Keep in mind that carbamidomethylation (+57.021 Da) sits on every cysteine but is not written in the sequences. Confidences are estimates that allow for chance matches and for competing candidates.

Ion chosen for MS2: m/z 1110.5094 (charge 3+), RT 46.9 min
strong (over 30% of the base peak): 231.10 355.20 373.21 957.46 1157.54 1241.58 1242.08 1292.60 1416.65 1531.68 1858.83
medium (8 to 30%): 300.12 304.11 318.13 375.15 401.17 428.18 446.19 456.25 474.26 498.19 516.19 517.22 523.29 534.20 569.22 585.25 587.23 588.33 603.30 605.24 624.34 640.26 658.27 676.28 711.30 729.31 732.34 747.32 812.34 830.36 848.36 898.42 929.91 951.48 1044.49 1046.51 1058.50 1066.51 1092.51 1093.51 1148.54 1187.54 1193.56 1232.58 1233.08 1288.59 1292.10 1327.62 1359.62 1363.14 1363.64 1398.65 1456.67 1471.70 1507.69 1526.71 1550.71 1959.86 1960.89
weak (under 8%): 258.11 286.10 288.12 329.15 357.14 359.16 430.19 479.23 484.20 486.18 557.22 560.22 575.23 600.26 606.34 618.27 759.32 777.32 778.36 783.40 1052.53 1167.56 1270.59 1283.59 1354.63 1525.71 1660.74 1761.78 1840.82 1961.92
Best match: TESTDAAATPAPEKTPTEN[+0.9840]GATETPQEETPEK [very high]
Mods: deamidation on N19; Molecular formula: C137H217N35O61; Calculated monoisotopic mass: 3328.4954 Da; Backbone bonds with an ion: 24 of 31; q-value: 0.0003; Species: Bombyx mori
Assigned peaks: 373.21 [y3], 474.26 [y4], 603.30 [y5], 732.34 [y6], 957.46 [y8], 479.23 [y8++], 1058.50 [y9], 1187.54 [y10], 1288.59 [y11], 1359.62 [y12], 1416.65 [y13], 1531.68 [y14], 1660.74 [y15], 1761.78 [y16], 1858.83 [y17], 929.91 [y17++], 1959.86 [y18], 1044.49 [y19++], 1157.54 [y21++], 1241.58 [y23++], 1292.10 [y24++], 1327.62 [y25++], 1363.14 [y26++], 1398.65 [y27++], 231.10 [b2], 318.13 [b3], 534.20 [b5], 605.24 [b6], 676.28 [b7], 747.32 [b8], 848.36 [b9], 1471.70 [b15], 355.20 [y3-H2O], 456.25 [y4-H2O], 1270.59 [y11-H2O], 1840.82 [y17-H2O], 1148.54 [y21-H2O++], 1232.58 [y23-H2O++], 1233.08 [y23-NH3++], 1283.59 [y24-NH3++], 1354.63 [y26-NH3++], 300.12 [b3-H2O], 401.17 [b4-H2O], 516.19 [b5-H2O], 587.23 [b6-H2O], 658.27 [b7-H2O], 729.31 [b8-H2O], 830.36 [b9-H2O], 258.11 [int. QE], 286.10 [int. STD-H2O], 288.12 [int. TDA], 304.11 [int. STD], 329.15 [int. DAAA], 359.16 [int. TDAA], 375.15 [int. STDA], 484.20 [int. PQEE], 523.29 [int. PAPEK], 585.25 [int. PQEET], 624.34 [int. PAPEKT], 1242.08 [y23++ M+1], 1292.60 [y24++ M+1], 1363.64 [y26++ M+1]

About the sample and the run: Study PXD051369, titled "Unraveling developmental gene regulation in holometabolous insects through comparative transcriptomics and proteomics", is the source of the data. organism=Bombyx mori. Sample details: material: whole animal; time: pupa, day 3 post-pupation; stage: pupa. Proteins were subjected to digestion with trypsin. Instrument: Orbitrap Exploris 480; fragmentation: HCD.